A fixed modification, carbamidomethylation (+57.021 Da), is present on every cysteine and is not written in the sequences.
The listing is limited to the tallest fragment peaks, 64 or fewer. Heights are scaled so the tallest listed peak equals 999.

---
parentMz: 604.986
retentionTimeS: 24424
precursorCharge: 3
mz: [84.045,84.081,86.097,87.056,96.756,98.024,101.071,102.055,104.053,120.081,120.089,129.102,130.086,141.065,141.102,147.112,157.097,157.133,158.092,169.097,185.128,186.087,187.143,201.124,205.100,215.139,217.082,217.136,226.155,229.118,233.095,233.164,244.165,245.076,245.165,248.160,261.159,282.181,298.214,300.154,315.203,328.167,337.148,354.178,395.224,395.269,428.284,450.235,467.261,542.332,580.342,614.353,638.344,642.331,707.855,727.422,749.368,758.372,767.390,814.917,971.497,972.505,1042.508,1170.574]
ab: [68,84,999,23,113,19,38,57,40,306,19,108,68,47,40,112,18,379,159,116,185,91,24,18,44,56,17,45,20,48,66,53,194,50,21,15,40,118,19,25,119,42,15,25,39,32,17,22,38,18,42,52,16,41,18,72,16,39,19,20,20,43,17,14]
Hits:
#1 ALLTMIQQFEKDFTK (confidence 90%)
Theoretical neutral mass: 1811.9492 Da
Matched intensity: 61%
Bond coverage: 11 of 14
Residues whose order the peaks leave open: A1-L2, Q8-F9, K11-D12
Peak identities: 86.10 = Imm-L/I, 157.13 = a2, 120.08 = Imm-F, 185.13 = b2, 147.11 = y1, 129.10 = y1-H2O, 84.08 = Imm-K-NH3, 130.09 = y1-NH3, 84.05 = Imm-E-H2O, 233.10 = internal-TM, 102.06 = Imm-E, 215.14 = internal-LT, 205.10 = internal-TM-CO, 642.33 = y10++, 104.05 = Imm-M, 395.22 = y3, 758.37 = y12++, 101.07 = Imm-Q, 187.14 = internal-LT-CO, 814.92 = y13++, 767.39 = y6, 298.21 = b3, 707.86 = y11++, 1042.51 = y8, 638.34 = y5, 749.37 = y6-H2O, 248.16 = y2, 1170.57 = y9
Probable co-eluting peptide: NAPAIIFIDELDAIAPK [z=3] - 186.09 = b2, 244.17 = y2, 315.20 = y3, 354.18 = b4, 428.28 = y4, 467.26 = b5, 580.34 = b6, 971.50 = y9

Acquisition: Source species: Trichoplax sp. H2. The digesting enzyme was trypsin. Instrument = Q Exactive; fragmentation = HCD.